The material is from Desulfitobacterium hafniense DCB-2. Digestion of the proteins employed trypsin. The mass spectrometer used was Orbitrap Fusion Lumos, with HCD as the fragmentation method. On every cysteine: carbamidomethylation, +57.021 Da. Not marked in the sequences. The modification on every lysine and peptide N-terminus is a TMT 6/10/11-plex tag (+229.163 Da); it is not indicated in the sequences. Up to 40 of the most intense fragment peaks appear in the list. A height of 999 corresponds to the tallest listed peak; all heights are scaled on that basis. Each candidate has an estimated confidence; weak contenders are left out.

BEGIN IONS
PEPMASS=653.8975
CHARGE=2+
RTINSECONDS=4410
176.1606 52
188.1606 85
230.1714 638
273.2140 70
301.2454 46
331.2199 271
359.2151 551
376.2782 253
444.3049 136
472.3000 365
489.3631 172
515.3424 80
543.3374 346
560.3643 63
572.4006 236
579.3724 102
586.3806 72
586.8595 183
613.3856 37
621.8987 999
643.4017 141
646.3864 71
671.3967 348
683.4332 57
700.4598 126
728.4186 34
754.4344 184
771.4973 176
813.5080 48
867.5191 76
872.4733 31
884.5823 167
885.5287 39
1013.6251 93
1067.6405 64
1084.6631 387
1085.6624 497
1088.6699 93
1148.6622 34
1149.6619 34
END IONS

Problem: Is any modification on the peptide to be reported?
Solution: Yep: oxidation on M5.

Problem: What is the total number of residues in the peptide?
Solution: Residues: 7.

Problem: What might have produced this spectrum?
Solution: ELAQM[Oxidation]LK (0.99)

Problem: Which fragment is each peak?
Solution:
y1+ +K 376.2782
y2+ +L 489.3631
b1+ +E 359.2151
b2+ +L 472.3000
b3+ +A 543.3374
b4+ +Q 671.3967
y3-CH4SO+ 572.4006
y4-CH4SO+ 700.4598
y5-CH4SO+ 771.4973
y6-CH4SO+ 884.5823
b5-CH4SO+ 754.4344
b6-CH4SO+ 867.5191
a1+ 331.2199
a2+ 444.3049
a3+ 515.3424
a4+ 643.4017
p-CH4SO++ 621.8987
whole tag 230.1714

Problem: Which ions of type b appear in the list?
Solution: b1, b2, b3 and b4.

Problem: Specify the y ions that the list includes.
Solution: y1 and y2.

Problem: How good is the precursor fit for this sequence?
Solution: Against the calculated m/z of 653.8939, the error is +5.5 ppm.